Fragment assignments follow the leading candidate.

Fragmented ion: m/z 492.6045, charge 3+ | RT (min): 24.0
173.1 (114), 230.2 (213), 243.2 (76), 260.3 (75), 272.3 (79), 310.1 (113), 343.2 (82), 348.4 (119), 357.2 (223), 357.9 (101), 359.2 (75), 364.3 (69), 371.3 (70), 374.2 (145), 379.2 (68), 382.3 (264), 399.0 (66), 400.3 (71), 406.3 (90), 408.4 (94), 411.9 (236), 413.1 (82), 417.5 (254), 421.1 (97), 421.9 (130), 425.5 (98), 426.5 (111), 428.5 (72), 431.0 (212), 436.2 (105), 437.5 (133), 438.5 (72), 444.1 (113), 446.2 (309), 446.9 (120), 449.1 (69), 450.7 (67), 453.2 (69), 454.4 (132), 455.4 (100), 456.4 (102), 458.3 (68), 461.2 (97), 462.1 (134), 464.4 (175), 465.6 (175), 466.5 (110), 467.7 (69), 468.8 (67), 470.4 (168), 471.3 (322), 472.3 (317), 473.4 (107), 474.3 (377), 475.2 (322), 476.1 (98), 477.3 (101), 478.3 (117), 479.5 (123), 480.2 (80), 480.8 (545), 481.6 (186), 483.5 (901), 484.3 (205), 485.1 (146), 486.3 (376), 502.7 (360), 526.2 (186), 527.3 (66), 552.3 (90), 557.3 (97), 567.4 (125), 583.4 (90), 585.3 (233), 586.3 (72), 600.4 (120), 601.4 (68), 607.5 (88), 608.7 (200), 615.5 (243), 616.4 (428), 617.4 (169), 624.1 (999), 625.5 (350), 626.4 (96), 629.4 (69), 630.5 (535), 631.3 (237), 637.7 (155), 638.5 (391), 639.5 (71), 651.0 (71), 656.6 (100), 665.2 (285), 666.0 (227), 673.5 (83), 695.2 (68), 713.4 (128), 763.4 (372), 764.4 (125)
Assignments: y2+ (260.3), y3+ (374.2), y5+ (616.4), y6+ (763.4), y6++ (382.3), y7++ (446.2), y8++ (502.7), y10++ (624.1), b2+ (230.2), b3+ (343.2), b5+ (585.3), b6+ (713.4), b7++ (431.0), b6++ or y3-NH3+ (357.2), y9++ or b5-H2O+ (567.4), b5+ M+1 (586.3), y5+ M+1 (617.4), y6+ M+1 (764.4)
Call: TKLELQM(ox)NQNIK [99%]
PTMs: oxidation on M7 | Elemental formula: C62H110N18O21S | Theoretical neutral mass: 1474.7814 Da | Backbone bonds with an ion: 8 of 11 | Precursor neutral mass: 1474.792 Da | Specificity: one end was not made by the enzyme | Order not shown by the fragments: T1-K2, N8-Q9, I11-K12

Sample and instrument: Sample conditions: run type: standard; material: synthetic tryptic peptide pool. Run on Orbitrap Fusion ETD, fragmented with CID. The fragment scans are low resolution (about ±0.5 m/z). Material: synthetic peptides.